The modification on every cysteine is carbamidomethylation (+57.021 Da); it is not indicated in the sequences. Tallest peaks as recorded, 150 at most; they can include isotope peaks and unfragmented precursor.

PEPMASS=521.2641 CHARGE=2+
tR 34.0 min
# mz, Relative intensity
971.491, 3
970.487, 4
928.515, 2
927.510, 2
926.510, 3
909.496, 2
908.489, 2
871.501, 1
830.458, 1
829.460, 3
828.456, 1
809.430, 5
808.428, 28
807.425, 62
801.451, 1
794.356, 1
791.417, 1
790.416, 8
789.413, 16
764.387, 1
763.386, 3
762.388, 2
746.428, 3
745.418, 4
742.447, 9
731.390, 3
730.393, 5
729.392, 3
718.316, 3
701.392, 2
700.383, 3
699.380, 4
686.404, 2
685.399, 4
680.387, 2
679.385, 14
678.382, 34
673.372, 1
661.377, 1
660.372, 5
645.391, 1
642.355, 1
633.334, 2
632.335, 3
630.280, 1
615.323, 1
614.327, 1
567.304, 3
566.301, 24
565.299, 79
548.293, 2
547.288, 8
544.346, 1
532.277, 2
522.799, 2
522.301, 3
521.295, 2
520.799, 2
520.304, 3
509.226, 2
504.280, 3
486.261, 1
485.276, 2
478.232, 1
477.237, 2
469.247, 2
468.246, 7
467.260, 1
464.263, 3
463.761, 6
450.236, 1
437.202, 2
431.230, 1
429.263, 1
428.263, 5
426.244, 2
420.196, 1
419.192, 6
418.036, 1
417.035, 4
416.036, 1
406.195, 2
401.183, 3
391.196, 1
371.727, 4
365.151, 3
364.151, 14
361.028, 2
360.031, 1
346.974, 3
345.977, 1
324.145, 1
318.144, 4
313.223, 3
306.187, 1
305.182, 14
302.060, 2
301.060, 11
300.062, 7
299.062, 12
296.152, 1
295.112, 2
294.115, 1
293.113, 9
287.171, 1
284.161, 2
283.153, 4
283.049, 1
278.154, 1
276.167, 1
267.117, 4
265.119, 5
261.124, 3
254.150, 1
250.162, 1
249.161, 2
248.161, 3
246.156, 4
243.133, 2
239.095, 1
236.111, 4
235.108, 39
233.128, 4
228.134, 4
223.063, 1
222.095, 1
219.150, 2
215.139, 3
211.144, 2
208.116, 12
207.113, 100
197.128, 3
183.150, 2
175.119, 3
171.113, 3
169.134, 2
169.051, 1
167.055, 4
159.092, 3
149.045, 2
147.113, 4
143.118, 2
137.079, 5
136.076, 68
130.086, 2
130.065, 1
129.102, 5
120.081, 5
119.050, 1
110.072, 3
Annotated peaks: 147.113: y1 | 248.161: y2 | 305.182: y3 | 468.246: y4 | 565.299: y5 | 283.153: y5^2 | 678.382: y6 | 807.425: y7 | 970.487: y8 | 235.108: b2 | 364.151: b3 | 477.237: b4 | 129.102: y1-18 | 130.086: y1-17 | 287.171: y3-18 | 450.236: y4-18 | 547.288: y5-18 | 660.372: y6-18 | 789.413: y7-18 | 207.113: a2 | 183.150: internal LP-28 | 211.144: internal LP | 215.139: internal EL-28 | 233.128: internal PY-28 | 243.133: internal EL | 261.124: internal PY | 265.119: internal YE-28 | 293.113: internal YE | 318.144: internal PYG | 406.195: internal YEL | 419.192: internal PYGT | 431.230: internal LPYG | 136.076: imm. Y | 137.079: imm. Y 13C | 208.116: a2 13C | 236.111: b2 13C | 294.115: internal YE 13C | 306.187: y3 13C | 365.151: b3 13C | 420.196: internal PYGT 13C | 469.247: y4 13C | 548.293: y5-18 13C | 566.301: y5 13C | 567.304: y5 13C2 | 661.377: y6-18 13C | 679.385: y6 13C | 680.387: y6 13C2 | 790.416: y7-18 13C | 791.417: y7-18 13C2 | 808.428: y7 13C | 809.430: y7 13C2 | 971.491: y8 13C
Leading candidate: AYELPYGTK (confidence 99%)
Mods: none
Monoisotopic mass: 1040.5179 Da
Share of listed intensity explained: 72%
Cleavages seen: 8 of 8
Protein match: CMP-N-acetylneuraminate-beta-galactosamide-alpha-2,3-sialyltransferase 4 (ST3GAL4, Q11206)
Protein's organism: Homo sapiens

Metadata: The sample is from Homo sapiens. Tandem mass spectra were obtained by HCD.